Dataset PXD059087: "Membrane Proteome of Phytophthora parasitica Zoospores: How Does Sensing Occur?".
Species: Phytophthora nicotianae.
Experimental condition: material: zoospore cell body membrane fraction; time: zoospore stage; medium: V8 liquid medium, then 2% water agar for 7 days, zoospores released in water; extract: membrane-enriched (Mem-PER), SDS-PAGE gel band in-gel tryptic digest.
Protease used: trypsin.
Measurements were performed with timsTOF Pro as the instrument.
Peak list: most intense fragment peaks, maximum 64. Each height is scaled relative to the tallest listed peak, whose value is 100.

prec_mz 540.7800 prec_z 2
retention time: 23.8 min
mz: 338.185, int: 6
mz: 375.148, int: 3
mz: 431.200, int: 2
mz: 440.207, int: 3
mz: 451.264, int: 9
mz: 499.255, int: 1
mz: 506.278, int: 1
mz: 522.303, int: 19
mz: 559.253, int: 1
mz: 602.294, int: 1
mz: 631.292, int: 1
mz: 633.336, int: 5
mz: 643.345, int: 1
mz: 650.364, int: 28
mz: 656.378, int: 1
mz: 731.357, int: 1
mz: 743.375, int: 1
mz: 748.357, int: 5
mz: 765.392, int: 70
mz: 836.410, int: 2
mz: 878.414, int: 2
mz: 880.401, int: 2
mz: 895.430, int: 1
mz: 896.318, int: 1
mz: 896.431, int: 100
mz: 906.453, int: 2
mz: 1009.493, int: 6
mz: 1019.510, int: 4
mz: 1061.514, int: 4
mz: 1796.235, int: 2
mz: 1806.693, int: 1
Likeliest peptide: ALMDQALYR, probability 65%; alternatively ALMDQAIYR, probability 35%
I/L variants: identical fragment masses.
Fragment assignments, taking the likeliest candidate:
mz: 338.185, int: 6 [y2]
mz: 375.148, int: 3 [n/a]
mz: 431.200, int: 2 [b4]
mz: 440.207, int: 3 [y7-17^2+]
mz: 451.264, int: 9 [y3]
mz: 499.255, int: 1 [n/a]
mz: 506.278, int: 1 [n/a]
mz: 522.303, int: 19 [y4]
mz: 559.253, int: 1 [b5]
mz: 602.294, int: 1 [n/a]
mz: 631.292, int: 1 [n/a]
mz: 633.336, int: 5 [y5-17]
mz: 643.345, int: 1 [n/a]
mz: 650.364, int: 28 [y5]
mz: 656.378, int: 1 [n/a]
mz: 731.357, int: 1 [n/a]
mz: 743.375, int: 1 [b7]
mz: 748.357, int: 5 [y6-17]
mz: 765.392, int: 70 [y6]
mz: 836.410, int: 2 [n/a]
mz: 878.414, int: 2 [y7-18]
mz: 880.401, int: 2 [n/a]
mz: 895.430, int: 1 [n/a]
mz: 896.318, int: 1 [n/a]
mz: 896.431, int: 100 [y7]
mz: 906.453, int: 2 [b8]
mz: 1009.493, int: 6 [n/a]
mz: 1019.510, int: 4 [n/a]
mz: 1061.514, int: 4 [n/a]
mz: 1796.235, int: 2 [n/a]
mz: 1806.693, int: 1 [n/a]